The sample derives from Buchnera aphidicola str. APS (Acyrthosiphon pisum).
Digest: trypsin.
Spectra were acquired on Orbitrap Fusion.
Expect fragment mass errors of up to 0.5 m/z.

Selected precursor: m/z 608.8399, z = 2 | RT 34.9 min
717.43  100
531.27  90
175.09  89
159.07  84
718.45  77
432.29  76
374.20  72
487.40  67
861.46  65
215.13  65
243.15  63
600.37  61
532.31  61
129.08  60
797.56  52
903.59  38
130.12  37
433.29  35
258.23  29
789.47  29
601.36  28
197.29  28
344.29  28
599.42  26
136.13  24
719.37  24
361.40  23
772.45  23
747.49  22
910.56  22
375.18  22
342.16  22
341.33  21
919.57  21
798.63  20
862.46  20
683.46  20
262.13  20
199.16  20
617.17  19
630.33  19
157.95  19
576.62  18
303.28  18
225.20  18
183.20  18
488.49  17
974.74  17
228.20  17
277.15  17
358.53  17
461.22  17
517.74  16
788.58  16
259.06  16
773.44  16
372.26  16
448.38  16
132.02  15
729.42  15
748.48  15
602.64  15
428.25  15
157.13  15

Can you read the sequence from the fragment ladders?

A precursor at m/z 608.8399 with charge 2+ means a neutral mass of 1215.665 Da.

We read the y series from the C-terminus, starting from water plus a proton (19.018):
y1 175.09: +156.07 = R
y2 303.28: +128.19 = K/Q
y3 374.20: +70.92 = A
y4 487.40: +113.20 = L/I
y5 600.37: +112.97 = L/I
y6 747.49: +147.12 = possibly F, or M(+15.99)
y7 861.46: +113.97 = N
Intact peptide (MH+) less the final y ion: 355.21 = a gap, not read here

b series, read from the N-terminus, starting from a proton (1.007):
b2 243.15: +242.14 = a gap that fits E + L/I, or K/Q + N (order open)
b(n) 617.17: +374.02 = a gap, not read here

b 243.15 plus y 861.46 differs from the neutral mass plus two protons by 113.07 = L/I

From these steps alone: {242.14}LN{147.12}LLA(K/Q)R. Mass does not tell L from I, so L stands for either.

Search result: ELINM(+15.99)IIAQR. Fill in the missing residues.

EL accounts for the 242.14 gap (calc. 242.127).
M(+15.99) accounts for the 147.12 gap (calc. 147.035).
Its calculated mass is 1215.665 Da, and the precursor gives 1215.665.

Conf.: 0.99
Fragment ions: y1 175.09 | y2 303.28 | y3 374.20 | y4 487.40 | y5 600.37 | y6 747.49 | y7 861.46 | b2 243.15 | b5 617.17 | y1-H2O 157.13 | b2-H2O 225.20 | a2 215.13 | y3 isotope 375.18 | y4 isotope 488.49 | y5 isotope 601.36 | y7 isotope 862.46